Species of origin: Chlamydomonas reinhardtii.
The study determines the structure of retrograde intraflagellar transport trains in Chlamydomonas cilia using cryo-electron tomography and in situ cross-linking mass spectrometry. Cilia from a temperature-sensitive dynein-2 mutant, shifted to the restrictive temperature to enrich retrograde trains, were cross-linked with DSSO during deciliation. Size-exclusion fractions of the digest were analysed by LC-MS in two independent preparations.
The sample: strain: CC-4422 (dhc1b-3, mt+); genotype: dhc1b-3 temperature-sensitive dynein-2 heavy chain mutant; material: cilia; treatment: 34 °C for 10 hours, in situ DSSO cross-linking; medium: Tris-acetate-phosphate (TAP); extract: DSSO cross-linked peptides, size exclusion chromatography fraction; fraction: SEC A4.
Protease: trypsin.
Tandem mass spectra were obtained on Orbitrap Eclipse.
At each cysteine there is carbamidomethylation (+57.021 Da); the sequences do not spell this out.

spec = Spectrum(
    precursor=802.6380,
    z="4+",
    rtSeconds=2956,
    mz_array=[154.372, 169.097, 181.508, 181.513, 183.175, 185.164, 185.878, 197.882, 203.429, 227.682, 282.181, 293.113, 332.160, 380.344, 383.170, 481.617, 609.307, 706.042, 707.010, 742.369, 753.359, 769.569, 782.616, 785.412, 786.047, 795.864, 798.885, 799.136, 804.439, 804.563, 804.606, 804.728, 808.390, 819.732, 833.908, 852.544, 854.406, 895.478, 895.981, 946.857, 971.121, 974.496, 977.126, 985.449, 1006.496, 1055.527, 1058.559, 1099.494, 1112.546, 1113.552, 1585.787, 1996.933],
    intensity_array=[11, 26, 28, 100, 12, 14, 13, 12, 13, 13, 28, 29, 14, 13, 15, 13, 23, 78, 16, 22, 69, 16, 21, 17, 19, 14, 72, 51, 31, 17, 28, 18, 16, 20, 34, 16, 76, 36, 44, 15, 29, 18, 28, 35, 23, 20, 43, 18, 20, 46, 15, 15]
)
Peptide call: APLPFMRPGNKPFDFMVYNMTGSPYAMK
Estimated probability: 90%
Mods: none
Molecular formula: C148H219N35O37S4
Calculated mass: 3206.5214 Da
Bond coverage: 7 of 27
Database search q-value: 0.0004
Protein: Uncharacterized protein (CHLRE_03g195200v5, A8IWN6)
Location: 204-231
Organism: Chlamydomonas reinhardtii
Neutral mass: 3206.523 Da
Residues whose order the peaks leave open: A1-P2, P4-Y18, G22-S23, P24-K28
Marked peaks:
m/z 854.406: y8
m/z 753.359: y7
m/z 985.449: y9
m/z 282.181: b3
m/z 169.097: b2
m/z 609.307: y5
m/z 1099.494: y10
m/z 332.160: y3-NH3